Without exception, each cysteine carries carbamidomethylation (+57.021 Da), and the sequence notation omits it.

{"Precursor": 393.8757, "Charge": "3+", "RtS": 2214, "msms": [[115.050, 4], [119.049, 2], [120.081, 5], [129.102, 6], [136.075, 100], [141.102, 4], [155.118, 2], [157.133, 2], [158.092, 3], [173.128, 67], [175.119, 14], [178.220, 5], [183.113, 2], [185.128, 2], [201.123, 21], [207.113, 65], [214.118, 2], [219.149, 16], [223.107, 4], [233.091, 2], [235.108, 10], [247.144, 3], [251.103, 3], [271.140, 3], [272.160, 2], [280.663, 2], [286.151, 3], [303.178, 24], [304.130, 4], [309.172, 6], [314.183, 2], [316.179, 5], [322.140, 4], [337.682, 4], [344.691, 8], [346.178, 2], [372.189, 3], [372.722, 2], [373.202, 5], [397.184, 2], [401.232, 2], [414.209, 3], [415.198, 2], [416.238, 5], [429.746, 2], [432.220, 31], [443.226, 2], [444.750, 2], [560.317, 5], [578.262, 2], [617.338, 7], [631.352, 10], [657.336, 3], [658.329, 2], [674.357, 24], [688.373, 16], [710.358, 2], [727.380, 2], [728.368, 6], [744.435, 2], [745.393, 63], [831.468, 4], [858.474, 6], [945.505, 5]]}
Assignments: {"imm Y": 136.075, "SL-CO internal": 173.128, "a2": 207.113, "y5": 745.393, "y3": 432.220, "y4": 674.357, "y2": 303.178, "SL internal": 201.123, "y1": 175.119, "b2": 235.108, "y6": 858.474, "y5-NH3": 728.368, "y7": 945.505, "y5^2": 373.202, "y4^2": 337.682, "b3-H2O": 304.130, "b3": 322.140, "YS-CO internal": 223.107, "y3-H2O": 414.209, "YS internal": 251.103, "y1-NH3": 158.092, "K(gg)E internal": 372.189, "y4-NH3": 657.336, "y2-NH3": 286.151, "y3-NH3": 415.198, "y5-H2O": 727.380, "y6^2": 429.746, "AK(gg) internal": 314.183, "YS-H2O internal": 233.091, "SLA internal": 272.160, "LA-CO internal": 157.133, "SL-H2O internal": 183.113, "LA internal": 185.128, "AK(gg)E internal": 443.226}
Putative peptide: AYSLAK(gg)EQR
Confidence in the match: 0.99
PTMs: a diglycine remnant of ubiquitin on K6; Precursor error: +0.7 ppm; Bond coverage: 7 of 8; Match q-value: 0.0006; Source protein: E3 ubiquitin-protein ligase CHIP (STUB1, Q9UNE7); Protein positions: 120-128; Taxon: Homo sapiens; Neutral mass: 1178.605 Da

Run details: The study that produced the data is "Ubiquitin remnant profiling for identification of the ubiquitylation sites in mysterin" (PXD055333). Source organism: Homo sapiens. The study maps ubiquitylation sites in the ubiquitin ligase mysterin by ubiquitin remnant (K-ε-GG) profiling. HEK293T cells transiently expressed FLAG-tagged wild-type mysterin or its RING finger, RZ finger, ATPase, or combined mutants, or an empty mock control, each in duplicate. Conditions of this sample: strain: HEK293T; material: cells; genotype: mysterin RING finger mutant (H4014N) overexpression; extract: K-ε-GG ubiquitin remnant peptide enrichment. The digestion used trypsin. Spectra were recorded on Orbitrap Fusion Lumos using HCD fragmentation.